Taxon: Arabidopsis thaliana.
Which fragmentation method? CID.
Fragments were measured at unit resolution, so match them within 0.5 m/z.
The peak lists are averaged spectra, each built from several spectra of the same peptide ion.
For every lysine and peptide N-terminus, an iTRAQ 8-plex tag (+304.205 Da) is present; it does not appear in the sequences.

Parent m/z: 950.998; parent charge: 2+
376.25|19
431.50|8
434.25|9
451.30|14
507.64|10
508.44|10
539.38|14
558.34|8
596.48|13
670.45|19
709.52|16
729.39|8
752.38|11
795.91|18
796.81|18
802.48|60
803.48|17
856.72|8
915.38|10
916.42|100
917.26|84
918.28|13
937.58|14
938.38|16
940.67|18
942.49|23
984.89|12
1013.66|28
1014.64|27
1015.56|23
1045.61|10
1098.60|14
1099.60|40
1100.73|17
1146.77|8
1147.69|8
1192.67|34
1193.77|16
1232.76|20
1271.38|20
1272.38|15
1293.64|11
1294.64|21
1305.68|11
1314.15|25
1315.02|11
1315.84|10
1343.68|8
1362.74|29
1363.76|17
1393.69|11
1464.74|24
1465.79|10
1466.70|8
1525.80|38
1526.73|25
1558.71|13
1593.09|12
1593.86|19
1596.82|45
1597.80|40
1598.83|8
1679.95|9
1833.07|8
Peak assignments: 558.34 y5, 802.48 y7 +MI, 1045.61 y9 +QD, 1192.67 y10 +F, 1305.68 y11 +I, 1362.74 y12 +G, 1525.80 y13 +Y, 376.25 b1 +A, 539.38 b2 +Y, 596.48 b3 +G, 709.52 b4 +I, 1099.60 b7 +FQD, 1343.68 b9 +MI, 1558.71 b11 +TN, 803.48 y7+i, 1100.73 b7+i, 1193.77 y10+i, 1363.76 y12+i, 1526.73 y13+i
Peptide candidates:
1) AYGIFQDMITNPAR	99%
Modified residues: only the fixed ones
Formula: C78[13C]7H133N22[15N]O24S
Theoretical neutral mass: 1899.9820 Da
Explained intensity: 32%
Bond coverage: 8 of 13
Order not shown by the fragments: Q6-D7, M8-I9, T10-N11, P12-R14